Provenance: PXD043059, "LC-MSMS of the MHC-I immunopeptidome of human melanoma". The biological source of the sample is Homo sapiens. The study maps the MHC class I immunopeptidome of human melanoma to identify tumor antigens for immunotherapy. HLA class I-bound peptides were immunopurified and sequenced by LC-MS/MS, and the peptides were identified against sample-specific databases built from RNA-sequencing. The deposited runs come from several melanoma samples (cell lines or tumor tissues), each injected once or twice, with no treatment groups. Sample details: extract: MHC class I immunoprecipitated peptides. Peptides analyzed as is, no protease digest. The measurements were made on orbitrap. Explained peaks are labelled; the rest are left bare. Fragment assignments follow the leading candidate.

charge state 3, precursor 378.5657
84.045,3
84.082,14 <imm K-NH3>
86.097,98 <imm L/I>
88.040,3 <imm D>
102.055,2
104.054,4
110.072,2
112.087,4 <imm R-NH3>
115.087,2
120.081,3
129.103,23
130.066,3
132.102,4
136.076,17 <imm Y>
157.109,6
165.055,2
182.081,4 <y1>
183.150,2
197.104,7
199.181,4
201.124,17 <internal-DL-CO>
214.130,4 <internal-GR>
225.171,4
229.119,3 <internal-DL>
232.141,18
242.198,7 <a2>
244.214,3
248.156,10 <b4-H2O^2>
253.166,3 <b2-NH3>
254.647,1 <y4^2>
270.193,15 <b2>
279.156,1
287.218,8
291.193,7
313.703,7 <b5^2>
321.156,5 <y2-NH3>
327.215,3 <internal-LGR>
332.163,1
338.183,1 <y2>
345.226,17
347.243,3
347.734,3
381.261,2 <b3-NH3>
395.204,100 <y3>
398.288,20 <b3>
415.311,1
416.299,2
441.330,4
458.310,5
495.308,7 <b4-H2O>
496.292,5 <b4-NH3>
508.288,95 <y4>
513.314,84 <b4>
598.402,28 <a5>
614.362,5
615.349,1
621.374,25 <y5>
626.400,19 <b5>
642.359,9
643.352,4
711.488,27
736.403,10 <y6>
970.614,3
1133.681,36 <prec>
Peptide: RLKDLLGRY (prob. 0.99)
Modifications: none
Formula: C51H88N16O13
Precursor error: +3.2 ppm
Matched intensity: 77%
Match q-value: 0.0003
Source protein: ATP-dependent DNA helicase Q4 (RECQL4, O94761)
Position in protein: 1099-1107
Taxon: Homo sapiens
Observed mass: 1132.675 Da
Order not fixed by the main ion series: R1-L2